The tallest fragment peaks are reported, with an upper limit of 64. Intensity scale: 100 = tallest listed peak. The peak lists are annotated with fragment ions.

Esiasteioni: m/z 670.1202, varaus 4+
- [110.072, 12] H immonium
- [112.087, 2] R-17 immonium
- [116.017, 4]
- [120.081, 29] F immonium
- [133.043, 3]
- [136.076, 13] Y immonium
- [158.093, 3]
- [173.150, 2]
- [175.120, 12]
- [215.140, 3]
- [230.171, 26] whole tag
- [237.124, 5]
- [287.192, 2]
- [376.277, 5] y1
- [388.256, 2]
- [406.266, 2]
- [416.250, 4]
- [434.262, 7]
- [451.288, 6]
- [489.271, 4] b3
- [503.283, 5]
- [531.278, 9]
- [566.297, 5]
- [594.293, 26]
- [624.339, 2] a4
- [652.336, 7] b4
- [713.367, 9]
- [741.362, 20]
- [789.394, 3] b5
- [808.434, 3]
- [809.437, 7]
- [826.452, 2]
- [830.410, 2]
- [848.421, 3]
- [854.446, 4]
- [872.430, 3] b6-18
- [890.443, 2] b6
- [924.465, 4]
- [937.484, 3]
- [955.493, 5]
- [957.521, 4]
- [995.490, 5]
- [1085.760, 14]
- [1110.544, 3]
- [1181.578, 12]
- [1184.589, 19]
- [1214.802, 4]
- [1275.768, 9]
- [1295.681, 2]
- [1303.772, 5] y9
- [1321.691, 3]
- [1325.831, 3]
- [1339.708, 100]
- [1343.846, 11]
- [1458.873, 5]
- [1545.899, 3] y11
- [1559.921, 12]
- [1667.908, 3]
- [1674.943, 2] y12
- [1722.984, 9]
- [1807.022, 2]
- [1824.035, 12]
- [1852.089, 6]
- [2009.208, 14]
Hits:
1. (+229.16)-MGAYHTIELEPNRQFTLAK(+229.16) (confidence 90%)
PTMs: a TMT 6/10/11-plex tag on the N-terminus and a TMT 6/10/11-plex tag on K19
Monoisotopic mass: 2676.4463 Da
Cleavages seen: 8 of 18
Protein match: Protein pelota homolog (PELO, Q9BRX2)
Location: 96-114
Stretches of unproven order: M1-A3, L9-E10, P11-A18

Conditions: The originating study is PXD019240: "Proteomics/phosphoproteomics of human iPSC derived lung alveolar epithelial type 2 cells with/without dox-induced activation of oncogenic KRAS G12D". The analysed material came from Homo sapiens. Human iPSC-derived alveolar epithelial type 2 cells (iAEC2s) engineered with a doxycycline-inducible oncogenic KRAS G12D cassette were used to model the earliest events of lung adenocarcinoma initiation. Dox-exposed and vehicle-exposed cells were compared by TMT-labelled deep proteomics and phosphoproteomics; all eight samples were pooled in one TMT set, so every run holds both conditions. Conditions of this sample: strain: iPSC line with NKX2-1 GFP and SFTPC tdTomato reporters; material: iPSC-derived alveolar epithelial type 2 cells; genotype: doxycycline-inducible KRAS G12D in AAVS1; extract: whole proteome; tmt mix: doxycycline vs vehicle. The proteins had been digested by trypsin. Spectrometer: Q Exactive HF-X. The peak lists were processed by MaxQuant, which moves fragments of known charge to their 1+ m/z.